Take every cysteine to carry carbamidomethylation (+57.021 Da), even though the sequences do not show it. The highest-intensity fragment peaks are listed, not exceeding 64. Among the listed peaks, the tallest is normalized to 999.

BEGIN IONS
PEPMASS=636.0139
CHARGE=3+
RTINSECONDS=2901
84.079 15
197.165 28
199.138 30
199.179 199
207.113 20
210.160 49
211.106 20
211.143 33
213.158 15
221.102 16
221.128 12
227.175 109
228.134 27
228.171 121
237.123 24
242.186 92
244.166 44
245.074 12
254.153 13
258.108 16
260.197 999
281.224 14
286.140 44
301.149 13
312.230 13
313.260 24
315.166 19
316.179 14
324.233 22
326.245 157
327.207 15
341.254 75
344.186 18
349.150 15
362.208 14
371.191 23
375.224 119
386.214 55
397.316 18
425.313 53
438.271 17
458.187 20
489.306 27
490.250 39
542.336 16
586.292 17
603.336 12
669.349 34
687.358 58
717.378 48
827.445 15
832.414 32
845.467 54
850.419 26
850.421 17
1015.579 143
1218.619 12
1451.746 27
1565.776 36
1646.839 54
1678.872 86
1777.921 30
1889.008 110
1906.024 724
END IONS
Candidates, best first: {"KVLNSFSDGLKNIDDLK": "very strong, 99%"}
PTMs: none; Calculated mass: 1905.0207 Da; Mass error: -0.5 ppm; Bond coverage: 12 of 16; Neutral mass: 1905.020 Da
Peak assignments: {"210.16": "b2-18", "211.14": "b2-17", "213.16": "int VL", "228.13": "int LN", "228.17": "b2", "242.19": "y2-18", "260.20": "y2", "286.14": "int DGL", "313.26": "a3", "315.17": "int LNS", "324.23": "b3-17", "341.25": "b3", "349.15": "int NSF", "375.22": "y3", "438.27": "b4-17", "458.19": "int NIDD", "490.25": "y4", "542.34": "b5", "603.34": "y5", "717.38": "y6", "845.47": "y7", "1015.58": "y9", "1451.75": "y13", "1565.78": "y14", "1646.84": "b15", "1678.87": "y15", "1777.92": "y16", "1906.02": "prec"}

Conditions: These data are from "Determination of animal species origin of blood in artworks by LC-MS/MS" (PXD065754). Recorded for this sample: extract: tryptic peptide digest. Protein digestion was performed with trypsin. The mass spectrometer used for acquisition was timsTOF HT.